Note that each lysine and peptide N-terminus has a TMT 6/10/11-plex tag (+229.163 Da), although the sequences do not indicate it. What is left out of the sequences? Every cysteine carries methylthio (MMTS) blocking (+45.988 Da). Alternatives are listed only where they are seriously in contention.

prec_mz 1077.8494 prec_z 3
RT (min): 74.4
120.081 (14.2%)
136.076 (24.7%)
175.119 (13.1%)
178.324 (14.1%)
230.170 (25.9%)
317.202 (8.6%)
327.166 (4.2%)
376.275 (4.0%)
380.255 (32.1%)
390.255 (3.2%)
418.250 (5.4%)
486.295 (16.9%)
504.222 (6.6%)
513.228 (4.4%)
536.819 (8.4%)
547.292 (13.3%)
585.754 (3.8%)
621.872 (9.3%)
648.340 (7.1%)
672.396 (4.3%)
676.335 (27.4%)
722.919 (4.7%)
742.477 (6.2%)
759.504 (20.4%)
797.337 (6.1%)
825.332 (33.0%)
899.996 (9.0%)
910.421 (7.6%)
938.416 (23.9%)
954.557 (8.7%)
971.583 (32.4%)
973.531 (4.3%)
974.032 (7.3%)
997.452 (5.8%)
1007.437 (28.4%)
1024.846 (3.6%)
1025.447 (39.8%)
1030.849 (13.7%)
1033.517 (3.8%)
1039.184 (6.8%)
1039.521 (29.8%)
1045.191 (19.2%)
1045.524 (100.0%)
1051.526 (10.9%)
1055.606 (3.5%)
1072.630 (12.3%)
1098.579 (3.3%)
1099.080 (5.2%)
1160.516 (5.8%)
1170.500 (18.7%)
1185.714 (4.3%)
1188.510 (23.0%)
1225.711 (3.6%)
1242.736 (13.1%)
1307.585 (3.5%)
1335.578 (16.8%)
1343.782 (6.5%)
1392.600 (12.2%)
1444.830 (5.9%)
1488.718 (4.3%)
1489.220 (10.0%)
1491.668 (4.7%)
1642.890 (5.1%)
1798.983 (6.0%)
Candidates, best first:
1. STEECLSYFGVS(ph)ETTGLTPDQVKR, probability 99%
Modifications: phosphorylation on S12
Molecular formula: C130[13C]8H222N31[15N]2O49PS2
Calculated mass: 3230.5282 Da
Precursor mass error: -0.6 ppm
Matched intensity: 74%
Backbone bonds with an ion: 19 of 23
Source protein: Sarcoplasmic/endoplasmic reticulum calcium ATPase 1 (Atp2a1, Q8R429)
Location: 8-31
Precursor neutral mass: 3230.526 Da
Order taken from the database: S12-E13, P19-D20, Q21-K23
Peaks accounted for: y1 175.119; y4 759.504; y4(2+) 380.255; y6 971.583; y6(2+) 486.295; y7 1072.630; y7(2+) 536.819; y8 1185.714; y9 1242.736; y9(2+) 621.872; y10 1343.782; y10(2+) 672.396; y11 1444.830; y11(2+) 722.919; b1 317.202; b2 418.250; b3 547.292; b4 676.335; b5 825.332; b6 938.416; b7 1025.447; b8 1188.510; b9 1335.578; b10 1392.600; b11 1491.668; y4-NH3 742.477; y6-NH3 954.557; y7-NH3 1055.606; y9-NH3 1225.711; y13-H3PO4 1642.890; y15-H3PO4 1798.983; y15-H3PO4(2+) 899.996; y16-H3PO4(2+) 973.531; y18-H3PO4(2+) 1098.579; b7-H2O 1007.437; b8-H2O 1170.500; a2 390.255; a4 648.340; a5 797.337; a6 910.421; a7 997.452; a8 1160.516; a9 1307.585; parent-H3PO4(3+) 1045.191; imm F 120.081; imm Y 136.076; intact tag 230.170; y16-H3PO4(2+)+i 974.032; y18-H3PO4(2+)+i 1099.080

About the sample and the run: Sample organism: Mus musculus. Enzymatic digestion was performed using trypsin. Acquisition was done on Orbitrap Fusion Lumos.